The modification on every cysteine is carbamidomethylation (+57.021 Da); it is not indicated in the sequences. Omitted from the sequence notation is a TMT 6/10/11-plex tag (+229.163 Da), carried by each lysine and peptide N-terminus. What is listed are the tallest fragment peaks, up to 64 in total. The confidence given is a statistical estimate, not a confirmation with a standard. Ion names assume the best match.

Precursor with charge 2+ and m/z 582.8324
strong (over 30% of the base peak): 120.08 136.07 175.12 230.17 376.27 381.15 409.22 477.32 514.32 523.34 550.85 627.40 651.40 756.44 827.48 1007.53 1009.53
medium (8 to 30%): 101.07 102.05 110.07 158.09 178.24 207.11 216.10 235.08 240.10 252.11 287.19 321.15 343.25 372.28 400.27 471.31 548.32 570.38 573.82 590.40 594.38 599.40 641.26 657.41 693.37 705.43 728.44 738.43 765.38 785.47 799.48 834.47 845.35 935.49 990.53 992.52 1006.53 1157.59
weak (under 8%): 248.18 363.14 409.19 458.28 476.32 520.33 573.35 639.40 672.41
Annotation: 175.12 (y(1) +R); 409.22 (y(3) +AY); 765.38 (y(6) +NLE); 287.19 (b(1) +G); 400.27 (b(2) +I); 514.32 (b(3) +N); 627.40 (b(4) +L); 756.44 (b(5) +E); 827.48 (b(6) +A); 990.53 (b(7) +Y); 158.09 (y(1)-NH3); 321.15 (y(2)-NH3); 738.43 (b(5)-H2O); 372.28 (a(2)); 599.40 (a(4)); 728.44 (a(5)); 799.48 (a(6)); 573.82 (parent-H2O^2+); 102.05 (immonium E); 136.07 (immonium Y); 230.17 (intact tag)
Likeliest peptide: GINLEAYR
Probability: 99%
Also possible: nothing close
Modifications: only the fixed ones; Formula: C49[13C]4H86N13[15N]O15; Theoretical neutral mass: 1163.6502 Da; Cleavages seen: 7 of 7; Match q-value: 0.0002; Protein match: NAD(P)(+)--arginine ADP-ribosyltransferase (ART4, A0ABI7ZUT4); Protein positions: 191-198; Precursor neutral mass: 1163.650 Da; Residues the ladder does not order: none

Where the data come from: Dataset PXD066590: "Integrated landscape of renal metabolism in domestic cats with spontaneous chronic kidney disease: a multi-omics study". The origin of the sample is Felis catus. Tissue bead-beaten in RIPA, spiked with beta-lactoglobulin, reduced, alkylated, acetone precipitated, trypsin/Lys-C digested, TMT 6-plex labelled, pooled, RP and SCX cleaned; nanoLC-MS/MS on Orbitrap Fusion Lumos, three injections per TMT set. Experimental condition: material: kidney cortex. Protease for the digest: trypsin. What were the spectra measured on? Orbitrap Fusion Lumos.